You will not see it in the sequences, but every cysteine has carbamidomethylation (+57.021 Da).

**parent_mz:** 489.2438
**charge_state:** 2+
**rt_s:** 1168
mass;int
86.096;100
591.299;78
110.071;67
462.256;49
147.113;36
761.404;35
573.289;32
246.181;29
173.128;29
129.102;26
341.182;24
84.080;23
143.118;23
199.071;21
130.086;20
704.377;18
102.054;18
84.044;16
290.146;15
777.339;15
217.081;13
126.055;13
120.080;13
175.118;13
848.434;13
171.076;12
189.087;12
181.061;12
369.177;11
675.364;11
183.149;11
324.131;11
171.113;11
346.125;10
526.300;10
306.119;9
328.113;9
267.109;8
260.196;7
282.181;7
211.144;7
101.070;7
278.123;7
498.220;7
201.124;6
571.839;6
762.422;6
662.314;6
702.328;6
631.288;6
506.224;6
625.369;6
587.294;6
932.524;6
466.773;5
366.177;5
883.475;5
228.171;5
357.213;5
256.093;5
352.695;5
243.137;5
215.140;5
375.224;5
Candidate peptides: {"ESGLESEVK": 0.99}
PTMs: none; Molecular formula: C40H68N10O18; Monoisotopic mass: 976.4713 Da; Intensity explained: 62%; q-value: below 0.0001; Protein match: NUP210 Ig-like domain-containing protein (TGME49_297745, S8GJZ6); Protein positions: 2511-2519; Organism: Toxoplasma gondii; Residues whose order the peaks leave open: none
Labelled peaks: 84.044 imm(E-H2O); 84.080 imm(K-NH3); 86.096 imm(L/I); 102.054 a1; 129.102 y1-H2O; 130.086 y1-NH3; 143.118 internal-GL-CO; 147.113 y1; 171.113 internal-GL; 189.087 a2; 199.071 b2-H2O; 217.081 b2; 228.171 y2-H2O; 246.181 y2; 256.093 b3-H2O; 328.113 internal-ESE-H2O; 346.125 internal-ESE; 352.695 y6²⁺; 357.213 y3-H2O; 369.177 b4-H2O; 375.224 y3; 462.256 y4; 498.220 b5-H2O; 573.289 y5-H2O; 591.299 y5; 704.377 y6; 761.404 y7; 848.434 y8
Another precursor seems to contribute: EGHPLAVHVHELK [z=3] - 260.196 y2; 324.131 b3; 526.300 y4; 625.369 y5; 762.422 y6; 932.524 y8

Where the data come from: Sample origin: Toxoplasma gondii ME49. Experimental condition: strain: ME49; extract: in-gel tryptic digest. enzyme=trypsin. Instrument for these spectra: Orbitrap Eclipse.